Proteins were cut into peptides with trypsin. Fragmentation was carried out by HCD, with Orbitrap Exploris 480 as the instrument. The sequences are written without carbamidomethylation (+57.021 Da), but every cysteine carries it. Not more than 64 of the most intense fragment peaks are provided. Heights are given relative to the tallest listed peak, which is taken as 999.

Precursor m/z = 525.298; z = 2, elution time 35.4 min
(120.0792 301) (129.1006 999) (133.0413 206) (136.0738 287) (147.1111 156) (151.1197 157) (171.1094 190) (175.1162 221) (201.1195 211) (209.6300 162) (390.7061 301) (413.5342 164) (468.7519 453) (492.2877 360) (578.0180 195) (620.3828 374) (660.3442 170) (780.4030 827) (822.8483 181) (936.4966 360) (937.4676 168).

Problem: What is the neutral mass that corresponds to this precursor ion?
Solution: 1048.581 Da; that is (m/z − 1.00728) times 2.

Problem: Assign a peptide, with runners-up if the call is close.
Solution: IGVCKGIFR
Posterior probability: 99%
Also possible: none

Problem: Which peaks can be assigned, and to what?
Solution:
- 175.1162: y1
- 492.2877: y4
- 620.3828: y5
- 780.4030: y6
- 390.7061: y6 2+
- 936.4966: y8
- 468.7519: y8 2+
- 171.1094: b2
- 120.0792: F immonium
- 133.0413: C(cam) immonium

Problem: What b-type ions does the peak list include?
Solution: b2.

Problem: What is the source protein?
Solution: Ribulose bisphosphate carboxylase/oxygenase activase, chloroplastic (RCA, P10896), residues 313 to 321 (other genes whose proteins hold it: 1).